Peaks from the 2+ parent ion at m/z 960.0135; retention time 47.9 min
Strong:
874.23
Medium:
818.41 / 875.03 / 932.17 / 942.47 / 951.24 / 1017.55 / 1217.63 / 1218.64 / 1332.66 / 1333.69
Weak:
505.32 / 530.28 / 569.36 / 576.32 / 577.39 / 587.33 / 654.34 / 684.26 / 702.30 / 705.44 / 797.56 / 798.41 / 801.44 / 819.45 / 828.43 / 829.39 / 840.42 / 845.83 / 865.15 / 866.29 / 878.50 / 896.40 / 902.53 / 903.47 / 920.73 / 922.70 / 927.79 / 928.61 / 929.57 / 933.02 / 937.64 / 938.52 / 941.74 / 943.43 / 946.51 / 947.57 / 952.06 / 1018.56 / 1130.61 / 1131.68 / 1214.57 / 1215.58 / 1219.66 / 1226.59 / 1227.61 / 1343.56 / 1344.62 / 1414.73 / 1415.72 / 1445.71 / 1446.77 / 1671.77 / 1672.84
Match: GDGPFLDSLAKLEAGTVTK 0.99
Chemical formula: C85H139N21O29; Calculated mass: 1918.0048 Da; Mass error: +4.0 ppm; Cleavages seen: 12 of 18; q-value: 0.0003; Residues the ladder does not order: G1-D2, G3-F5, G15-V17, T18-K19
Fragment assignments:
mz,ion
874.23,y17++
951.24,prec-H2O++
1217.63,y12+
1332.66,y13+
1218.64,y12+ M+1
1017.55,y10+
818.41,y8+
1333.69,y13+ M+1
946.51,y9+
576.32,y6+
1018.56,y10+ M+1
1343.56,b13+
1344.62,b13+ M+1
705.44,y7+
947.57,y9+ M+1
819.45,y8+ M+1
1214.57,b12+
702.30,b7+
505.32,y5+
902.53,b9+
1130.61,y11+
1445.71,y14+
801.44,y8-NH3+
1215.58,b12+ M+1
1446.77,y14+ M+1
587.33,b6+
684.26,b7-H2O+
1414.73,b14+
577.39,y6+ M+1
1671.77,b17+
569.36,b6-H2O+
1415.72,b14+ M+1

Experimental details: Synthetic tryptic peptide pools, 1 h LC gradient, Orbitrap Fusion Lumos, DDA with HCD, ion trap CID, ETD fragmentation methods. Recorded for this sample: run type: standard; material: synthetic tryptic peptide pool. The method of fragmentation was CID. Fragment tolerance: 0.5 m/z. Source: synthetic peptides.